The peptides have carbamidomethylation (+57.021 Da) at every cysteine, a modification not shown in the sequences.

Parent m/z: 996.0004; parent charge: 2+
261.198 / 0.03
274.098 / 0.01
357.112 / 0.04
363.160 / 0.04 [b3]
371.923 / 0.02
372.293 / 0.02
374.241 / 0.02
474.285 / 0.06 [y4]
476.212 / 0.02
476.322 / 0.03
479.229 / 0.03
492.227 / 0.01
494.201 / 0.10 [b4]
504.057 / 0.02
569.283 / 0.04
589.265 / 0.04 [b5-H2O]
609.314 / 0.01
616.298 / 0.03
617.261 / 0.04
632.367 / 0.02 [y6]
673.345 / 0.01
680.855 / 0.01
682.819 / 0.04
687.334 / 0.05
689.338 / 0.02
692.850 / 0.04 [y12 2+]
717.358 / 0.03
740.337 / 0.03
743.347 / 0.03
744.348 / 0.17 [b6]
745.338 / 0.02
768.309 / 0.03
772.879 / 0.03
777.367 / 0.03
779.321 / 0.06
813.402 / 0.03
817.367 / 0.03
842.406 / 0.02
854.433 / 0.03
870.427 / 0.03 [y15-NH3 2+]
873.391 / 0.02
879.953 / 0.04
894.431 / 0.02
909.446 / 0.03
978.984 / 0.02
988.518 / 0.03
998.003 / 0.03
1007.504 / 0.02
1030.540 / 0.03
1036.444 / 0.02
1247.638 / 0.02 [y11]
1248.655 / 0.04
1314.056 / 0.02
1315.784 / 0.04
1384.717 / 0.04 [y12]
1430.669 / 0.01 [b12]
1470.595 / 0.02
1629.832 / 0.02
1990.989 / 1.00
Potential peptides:
* FSQMLHPIFEEASDVIK	90%
Mods: none; Monoisotopic mass: 1989.9870 Da; Mass error: -0.4 ppm; Cleavages seen: 7 of 16; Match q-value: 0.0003; Protein: Endoplasmic reticulum resident protein 44 (Erp44, Q9D1Q6); Protein positions: 60-76; Taxon: Mus musculus

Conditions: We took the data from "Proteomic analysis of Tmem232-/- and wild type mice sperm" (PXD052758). The sample was sourced from Mus musculus. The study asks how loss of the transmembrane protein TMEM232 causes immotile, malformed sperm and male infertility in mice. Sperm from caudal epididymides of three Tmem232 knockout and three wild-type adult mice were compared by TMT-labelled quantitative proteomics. Conditions of this sample: material: sperm from caudal epididymis; time: 8 weeks old; multiplexed genotypes: Tmem232 knockout and wild type. For digestion, trypsin was used. What were the spectra measured on? timsTOF Pro. Processing: isotope clusters collapsed and converted to charge 1; other peaks left as measured.